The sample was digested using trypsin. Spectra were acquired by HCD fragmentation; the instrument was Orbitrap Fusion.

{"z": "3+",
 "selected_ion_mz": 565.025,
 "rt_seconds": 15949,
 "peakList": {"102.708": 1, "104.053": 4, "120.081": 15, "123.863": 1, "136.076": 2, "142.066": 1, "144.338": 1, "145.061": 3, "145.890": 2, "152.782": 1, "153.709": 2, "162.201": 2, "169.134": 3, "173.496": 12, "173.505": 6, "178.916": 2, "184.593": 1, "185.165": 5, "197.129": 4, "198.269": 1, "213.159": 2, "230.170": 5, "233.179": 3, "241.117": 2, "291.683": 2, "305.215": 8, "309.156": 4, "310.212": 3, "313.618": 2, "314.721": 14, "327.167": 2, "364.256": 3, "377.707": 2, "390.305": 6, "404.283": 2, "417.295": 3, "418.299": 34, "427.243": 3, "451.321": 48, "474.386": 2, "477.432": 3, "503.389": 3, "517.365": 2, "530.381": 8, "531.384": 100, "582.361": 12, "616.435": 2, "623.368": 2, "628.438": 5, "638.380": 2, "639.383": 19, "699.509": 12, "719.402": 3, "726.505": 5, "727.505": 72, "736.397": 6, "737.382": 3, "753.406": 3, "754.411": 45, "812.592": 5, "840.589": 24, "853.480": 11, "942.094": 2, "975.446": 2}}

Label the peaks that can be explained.
531.38 -> b2+; 727.51 -> b4+; 451.32 -> y1+; 754.41 -> y4+; 418.30 -> b1+; 840.59 -> b5+; 639.38 -> y3+; 582.36 -> y2+; 699.51 -> a4+; 853.48 -> y5+; 305.22 -> intact tag; 390.31 -> a1+; 736.40 -> y4-H2O+; 185.17 -> internal-VL-CO; 812.59 -> a5+; 628.44 -> b3+; 104.05 -> immonium M; 197.13 -> internal-PV; 169.13 -> internal-PV-CO; 503.39 -> a2+; 737.38 -> y4-NH3+; 310.21 -> internal-IPV; 427.24 -> y5++; 291.68 -> y2++; 377.71 -> y4++; 213.16 -> internal-VL

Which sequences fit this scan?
{"[+304.2071]-LIPVLVN[+0.9840]GMK[+304.2071]": "high, 99%"}

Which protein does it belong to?
Transportin-1 (Tnpo1, Q8BFY9), residues 308 to 317.

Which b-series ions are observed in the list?
b1, b2, b3, b4 and b5.

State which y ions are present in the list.
y1, y2, y3, y4 and y5.

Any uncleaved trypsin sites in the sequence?
None were missed.